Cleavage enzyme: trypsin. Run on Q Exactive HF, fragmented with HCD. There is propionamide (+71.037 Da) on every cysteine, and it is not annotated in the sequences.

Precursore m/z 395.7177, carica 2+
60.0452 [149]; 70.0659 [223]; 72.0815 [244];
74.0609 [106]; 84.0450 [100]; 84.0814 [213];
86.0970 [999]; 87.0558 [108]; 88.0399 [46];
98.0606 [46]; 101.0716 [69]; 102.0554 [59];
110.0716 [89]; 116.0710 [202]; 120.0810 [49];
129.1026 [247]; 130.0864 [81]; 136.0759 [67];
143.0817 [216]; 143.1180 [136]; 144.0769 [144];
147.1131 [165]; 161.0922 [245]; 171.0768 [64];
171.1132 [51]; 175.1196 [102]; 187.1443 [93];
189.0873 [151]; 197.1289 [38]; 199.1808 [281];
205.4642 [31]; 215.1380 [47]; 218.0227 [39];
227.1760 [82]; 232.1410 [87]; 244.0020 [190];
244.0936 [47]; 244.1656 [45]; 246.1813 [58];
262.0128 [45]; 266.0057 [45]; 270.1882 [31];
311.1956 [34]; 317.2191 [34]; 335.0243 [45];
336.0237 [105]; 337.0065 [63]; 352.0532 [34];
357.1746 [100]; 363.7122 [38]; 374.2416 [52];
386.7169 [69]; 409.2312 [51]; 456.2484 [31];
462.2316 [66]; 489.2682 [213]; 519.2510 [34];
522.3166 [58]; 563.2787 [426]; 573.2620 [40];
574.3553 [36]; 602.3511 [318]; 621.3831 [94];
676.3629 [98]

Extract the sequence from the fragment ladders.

Precursor m/z = 395.7177, charge = 2+, neutral mass = 789.421 Da.

y ladder as read from the C-terminus, with water plus a proton (19.018) as the base:
y1 147.1131: +128.0953 = K
y2 246.1813: +99.0682 = V
y3 374.2416: +128.0603 = Q
y4 489.2682: +115.0266 = D
y5 602.3511: +113.0829 = L/I
Interval from the last y ion to the full peptide (MH+): 188.08 = a mass that would fit G + M, or S + T

Sequence with mass gaps: <188.08>LDQVK. Mass does not tell L from I, so L stands for either.

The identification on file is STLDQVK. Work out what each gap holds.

- ST: calculated 188.080, observed 188.08
Peptide mass: 789.423 Da (calculated).

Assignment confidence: high
Fragment ions:
86.10  Imm-L/I
602.35  y5
129.10  y1-H2O
161.09  a2
72.08  Imm-V
489.27  y4
84.08  Imm-K-NH3
147.11  y1
189.09  b2
60.05  a1
74.06  Imm-T
84.05  Imm-Q-NH3
357.17  int(LDQ)
130.09  y1-NH3
386.72  p-H2O^2
101.07  Imm-Q
171.08  b2-H2O
246.18  y2
374.24  y3
88.04  Imm-D
456.25  int(LDQV)